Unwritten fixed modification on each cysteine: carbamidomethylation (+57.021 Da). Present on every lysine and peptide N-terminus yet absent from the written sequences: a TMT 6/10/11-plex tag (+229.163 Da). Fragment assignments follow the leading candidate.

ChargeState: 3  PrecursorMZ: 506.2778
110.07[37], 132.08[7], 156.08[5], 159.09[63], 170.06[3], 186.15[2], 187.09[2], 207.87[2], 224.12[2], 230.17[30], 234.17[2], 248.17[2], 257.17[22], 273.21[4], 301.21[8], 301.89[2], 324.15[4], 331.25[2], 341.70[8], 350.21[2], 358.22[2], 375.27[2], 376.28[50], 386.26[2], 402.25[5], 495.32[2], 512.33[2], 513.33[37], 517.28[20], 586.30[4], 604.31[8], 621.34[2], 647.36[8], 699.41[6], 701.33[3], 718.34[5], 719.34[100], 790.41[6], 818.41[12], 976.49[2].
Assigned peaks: y1+ = 376.28; y2+ = 513.33; y2++ = 257.17; y3+ = 699.41; y3++ = 350.21; b1+ = 301.21; b2+ = 402.25; b3+ = 517.28; b4+ = 604.31; b5+ = 719.34; b6+ = 818.41; y2-H2O+ = 495.32; y3-NH3++ = 341.70; b4-H2O+ = 586.30; b5-H2O+ = 701.33; a1+ = 273.21; a6+ = 790.41; int(WH) = 324.15; imm. H = 110.07; imm. W = 159.09; whole tag = 230.17
Proposed peptide: ATDSDVWHK, 0.99
Chemical formula: C62[13C]8H107N15[15N]2O20
Monoisotopic mass: 1515.8087 Da
Matched intensity: 89%
Backbone bonds with an ion: 8 of 8
Protein match: Titin (Ttn, A2ASS6)
Species: Mus musculus
Neutral mass: 1515.812 Da
Order not fixed by the main ion series: none

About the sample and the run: The sample is from Mus musculus. The sample: material: heart; mixed conditions: sexes and strains or genotypes in one TMT set; fraction: 3. Proteins were subjected to digestion with trypsin. Which instrument and fragmentation? Q Exactive HF and HCD.